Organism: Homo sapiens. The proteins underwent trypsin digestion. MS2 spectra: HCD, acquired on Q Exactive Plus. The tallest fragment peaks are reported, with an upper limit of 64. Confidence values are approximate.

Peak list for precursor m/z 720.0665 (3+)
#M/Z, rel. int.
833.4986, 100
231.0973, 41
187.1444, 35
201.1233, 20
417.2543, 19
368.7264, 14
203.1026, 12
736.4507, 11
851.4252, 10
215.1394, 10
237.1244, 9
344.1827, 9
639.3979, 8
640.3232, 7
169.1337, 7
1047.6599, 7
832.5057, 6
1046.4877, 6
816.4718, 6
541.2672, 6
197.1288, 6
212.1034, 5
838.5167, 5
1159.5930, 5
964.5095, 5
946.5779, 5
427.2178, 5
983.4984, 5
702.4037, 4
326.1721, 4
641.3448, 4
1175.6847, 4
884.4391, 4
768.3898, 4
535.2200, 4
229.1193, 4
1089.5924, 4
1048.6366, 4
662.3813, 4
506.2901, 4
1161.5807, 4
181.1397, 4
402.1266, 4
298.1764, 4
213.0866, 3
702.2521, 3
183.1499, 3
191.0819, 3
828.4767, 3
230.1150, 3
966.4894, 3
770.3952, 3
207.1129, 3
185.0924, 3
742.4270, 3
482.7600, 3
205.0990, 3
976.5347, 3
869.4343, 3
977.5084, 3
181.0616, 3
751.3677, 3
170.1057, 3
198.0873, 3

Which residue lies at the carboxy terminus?
Arginine, R.

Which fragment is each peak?
181.1397 (y1 +R[Label:13C(6)]); 639.3979 (y5); 736.4507 (y6 +P); 368.7264 (y6^2); 833.4986 (y7 +P); 417.2543 (y7^2); 946.5779 (y8 +I); 1175.6847 (y10 +QT); 231.0973 (b2 +TE); 344.1827 (b3 +L); 641.3448 (b6 +PVT); 770.3952 (b7 +E); 884.4391 (b8 +N); 983.4984 (b9 +V); 816.4718 (y7-NH3); 213.0866 (b2-H2O); 326.1721 (b3-H2O); 966.4894 (b9-NH3); 203.1026 (a2); 169.1337 (int PV-CO); 187.1444 (int TI-CO); 197.1288 (int PV); 201.1233 (int VT); 212.1034 (int QT-H2O); 215.1394 (int TI); 230.1150 (int QT); 298.1764 (int PVT); 427.2178 (int PVTE)

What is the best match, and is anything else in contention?
TELPVTENVQTIPPPYVVR[Label:13C(6)] 0.99

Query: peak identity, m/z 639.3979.
m/z 639.3979: y5, the last 5 residues (PYVVR), charge 1+.

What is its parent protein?
BRISC and BRCA1-A complex member 1 (BABAM1, Q9NWV8), residues 194 to 212.